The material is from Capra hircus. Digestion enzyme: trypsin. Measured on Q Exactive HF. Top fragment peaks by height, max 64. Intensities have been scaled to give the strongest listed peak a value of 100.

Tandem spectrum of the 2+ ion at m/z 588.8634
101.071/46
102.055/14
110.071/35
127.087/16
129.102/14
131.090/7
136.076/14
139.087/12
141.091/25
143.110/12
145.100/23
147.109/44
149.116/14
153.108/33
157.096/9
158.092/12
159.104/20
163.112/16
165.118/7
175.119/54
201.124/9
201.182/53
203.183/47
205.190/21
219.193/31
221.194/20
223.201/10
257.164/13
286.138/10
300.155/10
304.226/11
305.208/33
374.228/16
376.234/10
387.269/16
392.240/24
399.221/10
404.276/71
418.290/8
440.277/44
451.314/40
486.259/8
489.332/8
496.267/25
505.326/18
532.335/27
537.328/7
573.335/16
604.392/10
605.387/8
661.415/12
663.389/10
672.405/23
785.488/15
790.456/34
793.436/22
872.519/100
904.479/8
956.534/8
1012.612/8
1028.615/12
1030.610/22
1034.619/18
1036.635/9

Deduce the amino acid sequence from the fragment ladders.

At charge 2+, a precursor m/z of 588.8634 gives a neutral mass of 1175.712 Da.

The y-ion series, read from the C-terminus, with a start of 19.018 (water plus a proton):
y1 175.119: +156.101 = R
y3 387.269: +212.150 = maybe L/I + V; order not shown
y(n) 573.335: +186.066 = maybe W, or A + D, or E + G; order not shown
y(n) 672.405: +99.070 = V
y(n) 785.488: +113.083 = L/I
Remaining mass between the last y ion and MH+: 391.23 = S with the terminal +304.21

Start at 1.007 (a proton) and follow the b series from the N-terminus:
b1 392.240: +391.233 = S with the terminal +304.21
b2 505.326: +113.086 = L/I
b3 604.392: +99.066 = V
b4 661.415: +57.023 = G
b5 790.456: +129.041 = E
Remaining mass between the last b ion and MH+ - H2O: 368.25 = a gap, left open

The steps fix (itraq8)-SLVGE(212.150 Da)R, where a mass stands for residues that they leave open. Read L as L or I.

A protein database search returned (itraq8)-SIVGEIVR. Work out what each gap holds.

212.150 = IV (calculated 212.152)
Total: 1175.718 Da calculated, 1175.712 Da from the precursor.

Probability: 99%
Peak assignments: imm E at 102.06, y(1)-NH3 at 158.09, y(1) at 175.12, y(2)-NH3 at 257.16, y(3) at 387.27, b(1) at 392.24, b(2) at 505.33, y(5) at 573.34, b(3) at 604.39, b(4) at 661.42, y(6) at 672.41, y(7) at 785.49, b(5) at 790.46